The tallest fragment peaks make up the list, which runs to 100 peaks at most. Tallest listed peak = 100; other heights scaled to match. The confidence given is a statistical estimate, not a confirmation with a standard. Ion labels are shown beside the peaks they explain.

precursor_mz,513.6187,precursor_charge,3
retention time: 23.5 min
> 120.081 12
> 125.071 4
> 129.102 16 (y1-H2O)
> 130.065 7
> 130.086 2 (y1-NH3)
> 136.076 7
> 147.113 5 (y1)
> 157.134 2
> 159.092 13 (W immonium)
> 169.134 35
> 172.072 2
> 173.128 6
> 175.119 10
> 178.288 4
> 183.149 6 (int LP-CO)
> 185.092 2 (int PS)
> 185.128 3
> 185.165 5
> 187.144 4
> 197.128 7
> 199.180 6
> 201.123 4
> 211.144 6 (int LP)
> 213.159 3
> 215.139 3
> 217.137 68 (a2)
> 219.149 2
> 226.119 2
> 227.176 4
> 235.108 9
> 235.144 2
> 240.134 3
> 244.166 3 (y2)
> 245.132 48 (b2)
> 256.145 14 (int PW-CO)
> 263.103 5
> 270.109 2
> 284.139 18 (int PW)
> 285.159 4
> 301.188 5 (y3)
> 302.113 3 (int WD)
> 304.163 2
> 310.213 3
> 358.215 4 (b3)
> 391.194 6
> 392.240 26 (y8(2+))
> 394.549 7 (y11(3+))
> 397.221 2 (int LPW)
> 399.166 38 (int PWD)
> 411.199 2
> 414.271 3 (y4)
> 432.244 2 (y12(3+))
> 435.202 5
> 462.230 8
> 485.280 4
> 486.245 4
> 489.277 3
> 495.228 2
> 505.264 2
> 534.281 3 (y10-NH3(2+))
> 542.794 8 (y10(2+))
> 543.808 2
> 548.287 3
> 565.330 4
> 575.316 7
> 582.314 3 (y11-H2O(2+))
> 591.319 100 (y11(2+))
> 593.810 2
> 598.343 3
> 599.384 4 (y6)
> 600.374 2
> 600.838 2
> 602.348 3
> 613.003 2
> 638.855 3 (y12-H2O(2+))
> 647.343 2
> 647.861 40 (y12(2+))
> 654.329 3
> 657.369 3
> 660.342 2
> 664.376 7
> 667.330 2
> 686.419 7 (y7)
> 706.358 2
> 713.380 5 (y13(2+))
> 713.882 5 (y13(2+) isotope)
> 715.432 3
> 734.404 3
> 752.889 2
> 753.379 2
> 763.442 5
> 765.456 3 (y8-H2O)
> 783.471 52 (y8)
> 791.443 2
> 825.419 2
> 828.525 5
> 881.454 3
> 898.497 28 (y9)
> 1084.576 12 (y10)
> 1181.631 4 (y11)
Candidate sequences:
* IMLPWDPSGKIGPK (99%)
Modified residues: none; Formula: C72H115N17O18S; Calculated monoisotopic mass: 1537.8327 Da; Protein match: Small ribosomal subunit protein uS3 (Rps3, P62908); Residues: 188-201; Precursor neutral mass: 1537.834 Da

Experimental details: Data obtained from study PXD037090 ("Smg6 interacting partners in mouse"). This sample is of Mus musculus origin. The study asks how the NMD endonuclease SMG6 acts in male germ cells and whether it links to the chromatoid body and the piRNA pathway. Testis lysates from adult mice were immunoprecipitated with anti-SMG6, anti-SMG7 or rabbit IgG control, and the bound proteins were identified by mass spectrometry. The sample: material: chromatoid body from testis; genotype: Smg6 germ-cell conditional knockout (Ngn3-Cre); extract: DDX4 immunoprecipitation (chromatoid body isolation). Protease used: trypsin. Mass spectrometer: LTQ Orbitrap Elite. Fragmentation method: HCD.